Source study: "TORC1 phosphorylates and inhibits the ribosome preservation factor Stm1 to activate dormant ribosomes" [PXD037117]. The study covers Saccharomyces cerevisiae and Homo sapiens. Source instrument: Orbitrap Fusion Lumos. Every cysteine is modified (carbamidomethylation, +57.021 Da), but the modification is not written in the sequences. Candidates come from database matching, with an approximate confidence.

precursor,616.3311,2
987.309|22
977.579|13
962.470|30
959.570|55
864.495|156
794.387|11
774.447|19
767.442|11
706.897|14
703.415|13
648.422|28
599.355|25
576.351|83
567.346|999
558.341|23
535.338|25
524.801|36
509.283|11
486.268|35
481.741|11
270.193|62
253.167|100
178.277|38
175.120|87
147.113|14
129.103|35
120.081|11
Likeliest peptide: IRPVS[Phospho]LPVDR (99%)
Modified residues: phosphorylation on S5
Elemental formula: C51H91N16O17P
Calculated monoisotopic mass: 1230.6486 Da
Bonds covered: 4 of 9
Annotation:
175.120,y1
486.268,y4
599.355,y5
962.470,y8
481.741,y8 2+
270.193,b2
767.442,y7-H3PO4
864.495,y8-H3PO4
253.167,b2-NH3
535.338,b5-H3PO4
648.422,b6-H3PO4
959.570,b9-H3PO4
567.346,prec-H3PO4 2+